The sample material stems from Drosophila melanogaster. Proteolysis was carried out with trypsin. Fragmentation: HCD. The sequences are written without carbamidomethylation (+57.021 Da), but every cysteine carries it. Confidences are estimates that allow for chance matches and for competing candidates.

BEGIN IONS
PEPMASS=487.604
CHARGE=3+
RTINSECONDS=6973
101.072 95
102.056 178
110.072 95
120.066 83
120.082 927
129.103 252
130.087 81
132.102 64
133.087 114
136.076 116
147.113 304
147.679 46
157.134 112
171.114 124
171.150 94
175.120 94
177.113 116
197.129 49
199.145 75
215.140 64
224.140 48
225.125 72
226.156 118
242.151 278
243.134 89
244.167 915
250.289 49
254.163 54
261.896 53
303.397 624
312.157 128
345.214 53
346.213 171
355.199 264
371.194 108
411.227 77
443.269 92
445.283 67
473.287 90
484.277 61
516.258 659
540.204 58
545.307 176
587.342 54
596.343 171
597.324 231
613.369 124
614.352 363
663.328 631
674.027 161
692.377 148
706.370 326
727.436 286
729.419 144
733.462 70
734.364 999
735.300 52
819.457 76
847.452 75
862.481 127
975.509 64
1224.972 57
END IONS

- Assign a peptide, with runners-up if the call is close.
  {"RPFDFAIQLEPK": 0.99}

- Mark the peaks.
  y1 (147.11), y2 (244.17), y5 (614.35), y6 (727.44), b2 (254.16), b4 (516.26), b5 (663.33), b6 (734.36), b7 (847.45), b8 (975.51), y1-H2O (129.10), y1-NH3 (130.09), y2-H2O (226.16), y3-H2O (355.20), y5-H2O (596.34), y5-NH3 (597.32), a6 (706.37), a7 (819.46), LE-CO internal (215.14), LE-H2O internal (225.13), IQ internal (242.15), LE internal (243.13), QLE internal (371.19), IQLE internal (484.28), Imm-Q (101.07), Imm-E (102.06), Imm-F (120.08)